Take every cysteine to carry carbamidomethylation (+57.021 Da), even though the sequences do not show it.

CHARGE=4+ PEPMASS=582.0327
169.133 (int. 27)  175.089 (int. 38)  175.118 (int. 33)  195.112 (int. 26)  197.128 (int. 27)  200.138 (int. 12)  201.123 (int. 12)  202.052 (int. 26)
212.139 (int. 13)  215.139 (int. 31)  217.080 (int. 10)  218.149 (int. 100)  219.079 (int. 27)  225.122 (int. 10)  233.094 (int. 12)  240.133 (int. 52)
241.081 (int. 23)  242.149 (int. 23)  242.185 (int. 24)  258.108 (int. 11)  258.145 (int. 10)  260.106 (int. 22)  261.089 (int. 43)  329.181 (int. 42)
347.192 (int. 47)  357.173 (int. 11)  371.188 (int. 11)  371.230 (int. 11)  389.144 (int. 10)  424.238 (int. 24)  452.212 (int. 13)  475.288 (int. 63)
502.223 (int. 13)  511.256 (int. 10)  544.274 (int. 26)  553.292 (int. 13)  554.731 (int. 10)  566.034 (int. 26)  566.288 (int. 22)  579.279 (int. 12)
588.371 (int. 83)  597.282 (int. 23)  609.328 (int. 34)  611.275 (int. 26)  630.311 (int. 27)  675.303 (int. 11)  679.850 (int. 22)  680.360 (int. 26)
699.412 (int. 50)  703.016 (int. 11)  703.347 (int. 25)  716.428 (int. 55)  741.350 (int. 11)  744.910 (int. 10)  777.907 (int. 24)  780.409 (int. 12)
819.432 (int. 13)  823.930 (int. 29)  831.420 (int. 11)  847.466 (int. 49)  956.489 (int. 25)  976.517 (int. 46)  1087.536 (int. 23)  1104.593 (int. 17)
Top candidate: AM(ox)KDEEKMEIQEMQLKEAK (low) or AM(ox)KDEEKMELQEMQLKEAK (low)
I/L variants: identical fragment masses.
Neutral mass: 2324.102 Da
Marked peaks (best match):
169.133 (int. 27)(n/a)  175.089 (int. 38)(n/a)  175.118 (int. 33)(n/a)  195.112 (int. 26)(n/a)  197.128 (int. 27)(n/a)  200.138 (int. 12)(y2-H2O)  201.123 (int. 12)(y2-NH3)  202.052 (int. 26)(n/a)
212.139 (int. 13)(n/a)  215.139 (int. 31)(n/a)  217.080 (int. 10)(n/a)  218.149 (int. 100)(y2)  219.079 (int. 27)(b2)  225.122 (int. 10)(n/a)  233.094 (int. 12)(internal-ME-CO)  240.133 (int. 52)(internal-EK-H2O)
241.081 (int. 23)(n/a)  242.149 (int. 23)(internal-IQ)  242.185 (int. 24)(internal-LK)  258.108 (int. 11)(internal-QE)  258.145 (int. 10)(internal-EK)  260.106 (int. 22)(internal-MQ)  261.089 (int. 43)(internal-ME)  329.181 (int. 42)(y3-H2O)
347.192 (int. 47)(y3)  357.173 (int. 11)(n/a)  371.188 (int. 11)(n/a)  371.230 (int. 11)(internal-LKE)  389.144 (int. 10)(n/a)  424.238 (int. 24)(y7++)  452.212 (int. 13)(n/a)  475.288 (int. 63)(y4)
502.223 (int. 13)(n/a)  511.256 (int. 10)(n/a)  544.274 (int. 26)(y9-NH3++)  553.292 (int. 13)(n/a)  554.731 (int. 10)(b9++)  566.034 (int. 26)(parent-CH4SO++++)  566.288 (int. 22)(parent-CH4SO++++ isotope)  579.279 (int. 12)(n/a)
588.371 (int. 83)(y5)  597.282 (int. 23)(n/a)  609.328 (int. 34)(y10++)  611.275 (int. 26)(b10++)  630.311 (int. 27)(n/a)  675.303 (int. 11)(b11++)  679.850 (int. 22)(n/a)  680.360 (int. 26)(n/a)
699.412 (int. 50)(y6-NH3)  703.016 (int. 11)(y17+++)  703.347 (int. 25)(y17+++ isotope)  716.428 (int. 55)(y6)  741.350 (int. 11)(n/a)  744.910 (int. 10)(n/a)  777.907 (int. 24)(n/a)  780.409 (int. 12)(n/a)
819.432 (int. 13)(n/a)  823.930 (int. 29)(n/a)  831.420 (int. 11)(n/a)  847.466 (int. 49)(y7)  956.489 (int. 25)(n/a)  976.517 (int. 46)(y8)  1087.536 (int. 23)(y9-NH3)  1104.593 (int. 17)(n/a)

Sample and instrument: The sample was taken from Homo sapiens. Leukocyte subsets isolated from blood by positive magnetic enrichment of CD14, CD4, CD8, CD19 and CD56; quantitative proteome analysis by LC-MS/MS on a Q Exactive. Recorded for this sample: clinical group: rheumatoid arthritis; material: CD14+ monocytes; method: LC-MS/MS Q Exactive. Proteins were subjected to digestion with trypsin. Fragmentation technique: HCD.